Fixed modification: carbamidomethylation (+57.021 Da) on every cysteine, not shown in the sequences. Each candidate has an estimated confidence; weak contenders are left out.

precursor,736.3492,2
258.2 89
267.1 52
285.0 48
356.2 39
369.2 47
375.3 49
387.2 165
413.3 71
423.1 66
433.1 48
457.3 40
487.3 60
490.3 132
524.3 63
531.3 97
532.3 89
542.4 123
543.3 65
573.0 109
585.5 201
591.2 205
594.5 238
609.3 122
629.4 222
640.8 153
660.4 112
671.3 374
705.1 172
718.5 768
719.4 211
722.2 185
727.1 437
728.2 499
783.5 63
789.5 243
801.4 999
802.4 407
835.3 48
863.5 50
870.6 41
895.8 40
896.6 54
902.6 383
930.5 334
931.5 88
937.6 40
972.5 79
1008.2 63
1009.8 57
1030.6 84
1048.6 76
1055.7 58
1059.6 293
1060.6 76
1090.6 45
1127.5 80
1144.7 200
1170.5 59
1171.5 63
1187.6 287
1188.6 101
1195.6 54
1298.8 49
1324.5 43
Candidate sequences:
- [+42.0106]-LEQEEPLTDAER - 0.75
- another sequence or form - 0.25
Observed mass: 1470.684 Da
Assignments: {"b2-H2O": 267.1, "y3": 375.3, "b3": 413.3, "y4": 490.3, "b4-H2O": 524.3, "b4": 542.4, "y10-H2O 2+": 585.5, "y5": 591.2, "y10 2+": 594.5, "b5": 671.3, "p-H2O 2+": 727.1, "y7-H2O": 783.5, "y7": 801.4, "y7 isotope": 802.4, "b7-H2O": 863.5, "y8": 930.5, "y8 isotope": 931.5, "y9": 1059.6, "y9 isotope": 1060.6, "y10-NH3": 1170.5, "y10": 1187.6, "y10 isotope": 1188.6}

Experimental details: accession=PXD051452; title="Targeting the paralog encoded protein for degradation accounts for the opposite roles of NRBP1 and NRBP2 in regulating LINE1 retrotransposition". The sample comes from Homo sapiens. Sample conditions: strain: MCF-7; material: cells; extract: immunoprecipitate, in-gel trypsin digest. Proteins were subjected to digestion with trypsin. The fragment scans are low resolution (about ±0.5 m/z).